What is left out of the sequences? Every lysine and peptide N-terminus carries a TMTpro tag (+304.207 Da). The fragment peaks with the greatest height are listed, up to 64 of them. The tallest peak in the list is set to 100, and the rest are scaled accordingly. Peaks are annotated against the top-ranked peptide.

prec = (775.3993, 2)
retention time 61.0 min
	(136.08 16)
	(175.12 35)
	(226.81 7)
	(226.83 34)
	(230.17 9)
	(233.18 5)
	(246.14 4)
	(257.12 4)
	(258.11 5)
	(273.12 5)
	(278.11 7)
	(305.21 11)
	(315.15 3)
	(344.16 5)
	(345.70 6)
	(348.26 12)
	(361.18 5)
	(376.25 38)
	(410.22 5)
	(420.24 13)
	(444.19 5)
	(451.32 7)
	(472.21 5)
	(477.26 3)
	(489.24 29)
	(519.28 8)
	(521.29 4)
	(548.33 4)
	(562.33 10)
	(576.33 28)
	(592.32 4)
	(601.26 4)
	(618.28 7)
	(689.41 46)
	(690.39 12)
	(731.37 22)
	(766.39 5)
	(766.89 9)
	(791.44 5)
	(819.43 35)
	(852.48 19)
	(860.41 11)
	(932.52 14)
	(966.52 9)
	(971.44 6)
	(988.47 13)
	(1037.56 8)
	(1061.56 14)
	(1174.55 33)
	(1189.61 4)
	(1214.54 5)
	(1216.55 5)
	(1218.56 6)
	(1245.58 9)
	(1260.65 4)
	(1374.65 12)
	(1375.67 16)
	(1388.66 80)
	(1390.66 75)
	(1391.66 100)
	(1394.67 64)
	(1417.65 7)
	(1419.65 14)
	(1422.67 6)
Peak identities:
y1	175.12
y2-NH3	273.12
cleaved tag	305.21
y3-NH3	344.16
a1	348.26
y3	361.18
b1	376.25
WQE internal	444.19
y4-NH3	472.21
y4	489.24
b2	562.33
y5-NH3	601.26
y5	618.28
b3	690.39
y6	731.37
precursor-H2O++	766.39
precursor-NH3++	766.89
a4	791.44
b4	819.43
y7	860.41
b5	932.52
y8-NH3	971.44
y8	988.47
b6	1061.56
y9	1174.55
b7	1189.61
b8	1260.65
Potential peptides:
#1 AWQEIEQADR	0.99
Theoretical neutral mass: 1548.7857 Da
Explained intensity: 35%
Cleavages seen: 9 of 9
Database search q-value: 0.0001
Observed mass: 1548.784 Da

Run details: The peptides result from digestion with trypsin. The measurements were made on Orbitrap Fusion Lumos.